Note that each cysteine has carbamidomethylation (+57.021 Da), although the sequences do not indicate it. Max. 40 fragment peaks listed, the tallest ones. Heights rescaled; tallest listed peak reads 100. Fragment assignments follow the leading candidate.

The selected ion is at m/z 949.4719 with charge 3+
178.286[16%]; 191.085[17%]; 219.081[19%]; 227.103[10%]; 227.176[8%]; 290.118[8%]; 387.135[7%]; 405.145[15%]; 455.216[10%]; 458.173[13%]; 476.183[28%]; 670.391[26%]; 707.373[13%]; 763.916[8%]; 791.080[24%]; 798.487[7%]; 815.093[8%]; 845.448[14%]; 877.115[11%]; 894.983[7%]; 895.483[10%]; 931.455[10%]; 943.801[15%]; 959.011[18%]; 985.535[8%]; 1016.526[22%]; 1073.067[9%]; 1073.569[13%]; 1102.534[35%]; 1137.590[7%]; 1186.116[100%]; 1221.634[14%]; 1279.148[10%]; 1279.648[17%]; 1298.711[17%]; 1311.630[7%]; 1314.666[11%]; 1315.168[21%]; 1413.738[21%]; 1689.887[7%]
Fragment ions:
670.391	y6
798.487	y7 +K
1298.711	y12
1413.738	y13 +N[Deamidated]
707.373	y13^2+
763.916	y14^2+ +L
1689.887	y15 +Y
845.448	y15^2+
894.983	y16^2+ +V
959.011	y18^2+ +GA
1016.526	y19^2+ +D
1073.067	y20^2+ +I
1137.590	y21^2+ +E
1186.116	y22^2+ +P
1221.634	y23^2+ +A
1279.148	y24^2+ +D
1314.666	y25^2+ +A
219.081	b2 +SM
290.118	b3 +A
405.145	b4 +D
476.183	b5 +A
387.135	b4-H2O
458.173	b5-H2O
191.085	a2
943.801	precursor-NH3^3+
227.103	int. PE
227.176	int. IL
455.216	int. PEID
895.483	y16^2+ iso1
1073.569	y20^2+ iso1
1279.648	y24^2+ iso1
1315.168	y25^2+ iso1
Interpretation: SMADAPEIDGAVYLN[Deamidated]GETNVKPGDILR [confident]
Molecular formula: C122H196N32O44S; Monoisotopic mass: 2845.3804 Da; Precursor mass error: +4.7 ppm; Intensity explained: 81%; Backbone bonds with an ion: 15 of 26; Measured neutral mass: 2845.394 Da; Residues whose order the peaks leave open: S1-M2, G10-A11, G16-V20, P22-R27

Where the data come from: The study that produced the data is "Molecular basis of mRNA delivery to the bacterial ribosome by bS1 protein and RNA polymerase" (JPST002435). The biological material was derived from Escherichia coli. Conditions of this sample: fraction: peptide SEC fraction 7. Digested with trypsin. Peptides were fragmented with HCD and the spectra were recorded on Orbitrap Fusion Lumos.